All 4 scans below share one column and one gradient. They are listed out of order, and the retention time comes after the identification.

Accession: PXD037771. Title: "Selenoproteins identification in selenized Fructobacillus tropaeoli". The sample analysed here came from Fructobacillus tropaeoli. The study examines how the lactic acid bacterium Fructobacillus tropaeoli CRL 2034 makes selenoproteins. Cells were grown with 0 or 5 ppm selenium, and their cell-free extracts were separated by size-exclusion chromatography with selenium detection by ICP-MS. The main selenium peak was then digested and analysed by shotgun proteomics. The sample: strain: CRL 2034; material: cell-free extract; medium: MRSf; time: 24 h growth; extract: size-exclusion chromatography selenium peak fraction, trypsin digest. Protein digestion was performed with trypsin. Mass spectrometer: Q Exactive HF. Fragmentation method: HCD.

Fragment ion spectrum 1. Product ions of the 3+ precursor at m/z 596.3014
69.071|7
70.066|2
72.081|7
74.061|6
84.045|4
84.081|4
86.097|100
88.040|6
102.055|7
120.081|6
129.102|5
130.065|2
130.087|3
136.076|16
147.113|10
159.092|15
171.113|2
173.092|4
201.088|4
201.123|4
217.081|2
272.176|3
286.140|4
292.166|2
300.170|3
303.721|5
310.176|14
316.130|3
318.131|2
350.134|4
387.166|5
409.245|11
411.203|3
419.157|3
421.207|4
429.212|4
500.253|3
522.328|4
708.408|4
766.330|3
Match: IGDYTTDIAEWIVYK
Conf.: 99%
Interpreted peaks:
V immonium: 72.08
y1^2+: 74.06
E-H2O immonium: 84.05
K-NH3 immonium: 84.08
L/I immonium: 86.10
D immonium: 88.04
E immonium: 102.06
y1-H2O: 129.10
y1-NH3: 130.09
Y immonium: 136.08
y1: 147.11
W immonium: 159.09
b2: 171.11
AE-CO internal: 173.09
AE internal: 201.09
TD internal: 217.08
WI-CO internal: 272.18
b3: 286.14
y2-H2O: 292.17
WI internal: 300.17
y2: 310.18
EW internal: 316.13
TTD internal: 318.13
AEW internal: 387.17
y3: 409.25
EWI-H2O internal: 411.20
EWI internal: 429.21
IAEW internal: 500.25
y4: 522.33
y5: 708.41
b7: 766.33
RT (min): 68.8

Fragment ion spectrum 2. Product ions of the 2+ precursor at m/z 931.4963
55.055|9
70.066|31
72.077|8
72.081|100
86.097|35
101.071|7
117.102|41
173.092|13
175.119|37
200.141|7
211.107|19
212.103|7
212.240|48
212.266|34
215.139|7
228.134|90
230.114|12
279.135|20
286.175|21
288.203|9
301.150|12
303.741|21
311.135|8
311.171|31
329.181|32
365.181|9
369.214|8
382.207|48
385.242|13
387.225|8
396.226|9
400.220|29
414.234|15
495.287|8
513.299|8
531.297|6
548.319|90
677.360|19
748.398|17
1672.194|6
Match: VQTAITMQQIAEPYIR
Conf.: 99%
Interpreted peaks:
P immonium: 70.07
V immonium: 72.08
L/I immonium: 86.10
Q immonium: 101.07
TA internal: 173.09
y1: 175.12
a2: 200.14
b2-NH3: 211.11
QT-H2O internal: 212.10
IT internal: 215.14
b2: 228.13
QT internal: 230.11
TAI internal: 286.18
y2: 288.20
QTA internal: 301.15
b3-H2O: 311.17
b3: 329.18
b4-H2O: 382.21
TAIT internal: 387.23
b4: 400.22
QTAI internal: 414.23
b5-H2O: 495.29
b5: 513.30
y4-NH3: 531.30
y4: 548.32
y5: 677.36
y6: 748.40
RT (min): 56.3

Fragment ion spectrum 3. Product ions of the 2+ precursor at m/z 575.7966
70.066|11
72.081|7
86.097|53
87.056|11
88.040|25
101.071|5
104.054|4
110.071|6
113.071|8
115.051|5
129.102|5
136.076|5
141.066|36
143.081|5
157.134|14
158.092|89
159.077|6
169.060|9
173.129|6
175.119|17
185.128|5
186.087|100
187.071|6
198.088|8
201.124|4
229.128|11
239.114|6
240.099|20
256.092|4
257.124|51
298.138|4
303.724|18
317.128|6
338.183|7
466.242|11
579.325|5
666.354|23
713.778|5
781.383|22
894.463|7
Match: NAALDSLQYR
Conf.: 99%
Interpreted peaks:
L/I immonium: 86.10
a1: 87.06
D immonium: 88.04
Q immonium: 101.07
Y immonium: 136.08
AA internal: 143.08
AL-CO internal: 157.13
a2: 158.09
b2-NH3: 169.06
SL-CO internal: 173.13
y1: 175.12
AL internal: 185.13
b2: 186.09
SL internal: 201.12
a3: 229.13
b3-H2O: 239.11
b3-NH3: 240.10
b3: 257.12
y2: 338.18
y3: 466.24
y4: 579.33
y5: 666.35
y6: 781.38
y7: 894.46
RT (min): 40.0

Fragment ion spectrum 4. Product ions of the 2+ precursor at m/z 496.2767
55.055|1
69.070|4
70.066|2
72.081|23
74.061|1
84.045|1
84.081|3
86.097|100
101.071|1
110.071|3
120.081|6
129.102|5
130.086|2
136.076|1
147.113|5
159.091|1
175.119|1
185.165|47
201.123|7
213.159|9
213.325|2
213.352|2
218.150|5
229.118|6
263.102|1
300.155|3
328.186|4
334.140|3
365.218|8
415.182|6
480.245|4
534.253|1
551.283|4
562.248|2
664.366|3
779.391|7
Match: IVDLADFAK
Conf.: 99%
Interpreted peaks:
V immonium: 72.08
K-NH3 immonium: 84.08
L/I immonium: 86.10
F immonium: 120.08
y1-H2O: 129.10
y1-NH3: 130.09
y1: 147.11
a2: 185.17
y2-NH3: 201.12
b2: 213.16
y2: 218.15
DL internal: 229.12
DF internal: 263.10
DLA internal: 300.16
b3: 328.19
ADF internal: 334.14
y3: 365.22
DLAD internal: 415.18
y4: 480.25
y5-NH3: 534.25
y5: 551.28
y6: 664.37
y7: 779.39
RT (min): 53.0